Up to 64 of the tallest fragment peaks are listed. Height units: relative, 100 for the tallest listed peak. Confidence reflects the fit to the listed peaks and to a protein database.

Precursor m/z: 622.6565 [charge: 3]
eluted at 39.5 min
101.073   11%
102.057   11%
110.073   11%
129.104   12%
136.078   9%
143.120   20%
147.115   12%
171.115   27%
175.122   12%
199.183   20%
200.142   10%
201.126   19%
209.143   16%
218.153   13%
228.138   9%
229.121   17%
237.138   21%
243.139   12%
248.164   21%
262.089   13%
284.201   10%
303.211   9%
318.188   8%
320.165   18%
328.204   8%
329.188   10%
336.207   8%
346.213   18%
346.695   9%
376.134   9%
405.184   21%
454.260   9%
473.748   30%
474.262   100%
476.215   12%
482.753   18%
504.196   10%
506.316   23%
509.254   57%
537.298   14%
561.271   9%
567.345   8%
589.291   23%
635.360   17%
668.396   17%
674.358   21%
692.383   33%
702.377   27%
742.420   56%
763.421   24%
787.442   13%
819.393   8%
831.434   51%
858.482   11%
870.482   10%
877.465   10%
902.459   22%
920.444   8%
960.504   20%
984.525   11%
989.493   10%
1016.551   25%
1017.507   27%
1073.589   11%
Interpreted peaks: 147.115 -> y1 +K; 248.164 -> y2 +T; 474.262 -> y4 +PE; 589.291 -> y5 +D; 702.377 -> y6 +I; 902.459 -> y8 +AE; 989.493 -> y9 +S; 237.138 -> b2 +HV; 336.207 -> b3 +V; 506.316 -> b5 +GL; 635.360 -> b6 +E; 692.383 -> b7 +G; 346.695 -> b7^2; 763.421 -> b8 +A; 877.465 -> b9 +N; 482.753 -> b10^2 +S; 129.104 -> y1-18; 229.121 -> y4-17^2; 473.748 -> b10-18^2; 209.143 -> a2; 243.139 -> LE internal; 102.057 -> Imm-E; 110.073 -> Imm-H
ID: HVVGLEGANSAEIDPETK
Chance of being right: 0.99
Modifications: none
Molecular formula: C79H128N22O30
Calculated monoisotopic mass: 1864.9167 Da
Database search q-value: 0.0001
Protein: CTP synthase (pyrG, A0A1D2JY35)
Position in protein: 394-411
Observed mass: 1864.948 Da
Probably co-isolated: AVIEYTIAHAR (2+), giving 171.115 -> b2; 175.122 -> y1; 284.201 -> b3; 454.260 -> y4; 567.345 -> y5; 668.396 -> y6; 960.504 -> y8; 1073.589 -> y9

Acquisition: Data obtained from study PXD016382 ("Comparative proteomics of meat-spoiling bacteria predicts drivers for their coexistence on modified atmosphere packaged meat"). Sample details: material: bacterial cells; medium: meat simulation medium; time: exponential growth phase. Digested with trypsin. Instrument = Q Exactive HF-X; fragmentation = HCD.